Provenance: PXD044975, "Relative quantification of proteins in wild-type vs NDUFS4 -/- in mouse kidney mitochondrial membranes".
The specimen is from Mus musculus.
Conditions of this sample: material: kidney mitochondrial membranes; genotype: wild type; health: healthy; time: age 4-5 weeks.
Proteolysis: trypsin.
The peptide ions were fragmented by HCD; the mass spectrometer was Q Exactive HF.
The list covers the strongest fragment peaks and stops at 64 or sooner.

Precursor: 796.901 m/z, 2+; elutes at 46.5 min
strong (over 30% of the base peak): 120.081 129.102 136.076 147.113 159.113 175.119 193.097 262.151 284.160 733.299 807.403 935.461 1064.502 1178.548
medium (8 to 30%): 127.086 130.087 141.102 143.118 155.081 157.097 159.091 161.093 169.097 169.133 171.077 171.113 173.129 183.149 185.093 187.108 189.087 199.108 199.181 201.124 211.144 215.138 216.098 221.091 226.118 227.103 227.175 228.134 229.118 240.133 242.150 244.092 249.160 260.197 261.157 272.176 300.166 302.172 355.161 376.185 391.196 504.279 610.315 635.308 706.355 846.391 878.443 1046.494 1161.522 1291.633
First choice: TSILNEGATAMLESR
ID confidence: 0.99
Intensity explained: 47% | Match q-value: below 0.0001 | Protein's organism: Mus musculus | Measured neutral mass: 1591.787 Da | Specificity: one end was not made by the enzyme
Annotated peaks:
- a2, 161.093
- b2-18, 171.077
- SI-28 internal, 173.129
- y1, 175.119
- b2, 189.087
- IL-28 internal, 199.181
- SI internal, 201.124
- NE-28 internal, 216.098
- IL internal, 227.175
- LN internal, 228.134
- NE internal, 244.092
- y2, 262.151
- b3-18, 284.160
- b3, 302.172
- y3, 391.196
- y4, 504.279
- y6, 706.355
- y7, 807.403
- y8, 878.443
- y9, 935.461
- y10-18, 1046.494
- y10, 1064.502
- y11-17, 1161.522
- y11, 1178.548
- y12, 1291.633